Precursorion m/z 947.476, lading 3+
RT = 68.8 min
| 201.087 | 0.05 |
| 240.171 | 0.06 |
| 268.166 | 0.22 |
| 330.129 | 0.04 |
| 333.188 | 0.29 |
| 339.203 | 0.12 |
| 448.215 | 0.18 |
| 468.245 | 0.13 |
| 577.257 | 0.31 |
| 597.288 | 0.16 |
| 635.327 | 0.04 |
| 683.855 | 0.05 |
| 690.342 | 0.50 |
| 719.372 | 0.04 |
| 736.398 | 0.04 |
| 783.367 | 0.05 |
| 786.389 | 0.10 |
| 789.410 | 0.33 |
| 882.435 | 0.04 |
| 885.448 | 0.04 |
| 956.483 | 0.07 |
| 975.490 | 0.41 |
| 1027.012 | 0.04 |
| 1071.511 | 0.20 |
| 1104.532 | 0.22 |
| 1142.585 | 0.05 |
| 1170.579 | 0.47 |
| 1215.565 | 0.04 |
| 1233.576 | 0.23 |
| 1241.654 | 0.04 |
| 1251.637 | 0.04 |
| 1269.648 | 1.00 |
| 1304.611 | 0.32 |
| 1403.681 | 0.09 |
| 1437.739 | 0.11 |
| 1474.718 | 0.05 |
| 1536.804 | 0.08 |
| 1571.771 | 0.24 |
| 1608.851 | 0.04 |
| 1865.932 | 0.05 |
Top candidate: DTFGILTHADVVPAVAEEWVLEDGTR
Estimated probability: 99%
Elemental formula: C127H194N32O42; Calculated monoisotopic mass: 2839.4028 Da; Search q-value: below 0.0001; Observed mass: 2839.406 Da; Residues whose order the peaks leave open: D1-H8, G24-R26
Peaks accounted for: 333.188 -> y3, 448.215 -> y4, 577.257 -> y5, 690.342 -> y6, 789.410 -> y7, 975.490 -> y8, 1104.532 -> y9, 1233.576 -> y10, 1304.611 -> y11, 1403.681 -> y12, 1474.718 -> y13, 1571.771 -> y14, 786.389 -> y14^2, 885.448 -> b8, 956.483 -> b9, 1071.511 -> b10, 1170.579 -> b11, 1269.648 -> b12, 635.327 -> b12^2, 683.855 -> b13^2, 1437.739 -> b14, 719.372 -> b14^2, 1536.804 -> b15, 1865.932 -> b18, 1215.565 -> y10-H2O, 1251.637 -> b12-H2O, 1142.585 -> a11, 1241.654 -> a12, 201.087 -> int AE, 268.166 -> int VPA, 330.129 -> int AEE, 339.203 -> int PAVA, 468.245 -> int PAVAE, 597.288 -> int PAVAEE

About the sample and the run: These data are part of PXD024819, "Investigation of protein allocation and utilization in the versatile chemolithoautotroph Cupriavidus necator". Organism(s): Cupriavidus necator H16. Experimental condition: strain: H16 (DSM 428); genome: GCA_000009285.2; material: whole cells; setting: chemostat steady state; medium: minimal medium, ammonium limitation (fructose carbon source); dilution rate: 0.25 per hour. The peptides come from proteins digested with trypsin. Acquired on Q Exactive HF with HCD.